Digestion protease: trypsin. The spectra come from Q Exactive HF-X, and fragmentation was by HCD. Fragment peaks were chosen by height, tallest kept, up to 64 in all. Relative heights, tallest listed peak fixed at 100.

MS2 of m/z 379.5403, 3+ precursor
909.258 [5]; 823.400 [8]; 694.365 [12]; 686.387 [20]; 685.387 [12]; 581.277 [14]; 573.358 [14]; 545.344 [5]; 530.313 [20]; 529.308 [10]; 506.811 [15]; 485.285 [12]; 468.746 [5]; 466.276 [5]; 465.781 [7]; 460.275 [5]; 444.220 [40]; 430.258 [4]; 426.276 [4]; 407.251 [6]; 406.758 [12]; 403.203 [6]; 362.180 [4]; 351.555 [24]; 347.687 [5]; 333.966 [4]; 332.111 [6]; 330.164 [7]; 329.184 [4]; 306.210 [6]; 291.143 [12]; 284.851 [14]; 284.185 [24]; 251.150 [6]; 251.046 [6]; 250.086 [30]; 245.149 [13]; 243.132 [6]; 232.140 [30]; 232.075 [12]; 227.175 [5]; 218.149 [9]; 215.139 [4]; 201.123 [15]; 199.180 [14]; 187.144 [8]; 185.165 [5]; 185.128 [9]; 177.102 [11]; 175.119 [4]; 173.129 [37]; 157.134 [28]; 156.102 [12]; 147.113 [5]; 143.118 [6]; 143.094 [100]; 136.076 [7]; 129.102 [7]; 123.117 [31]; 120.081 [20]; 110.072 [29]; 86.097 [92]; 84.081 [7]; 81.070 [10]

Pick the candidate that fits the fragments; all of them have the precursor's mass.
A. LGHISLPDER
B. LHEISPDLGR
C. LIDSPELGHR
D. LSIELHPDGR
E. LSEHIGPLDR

D, i.e. LSIELHPDGR. Matches among the b and y ions: 1 for A, 3 for B, 2 for C, 10 for D and 4 for E.

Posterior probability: 0.99
Fragment annotation: 175.119 (y1) | 232.140 (y2) | 444.220 (y4) | 581.277 (y5) | 291.143 (y5^2) | 694.365 (y6) | 347.687 (y6^2) | 823.400 (y7) | 468.746 (y8^2) | 201.123 (b2) | 403.203 (y7-H2O^2) | 173.129 (a2) | 330.164 (internal SIE) | 86.097 (imm(L/I)) | 110.072 (imm(H))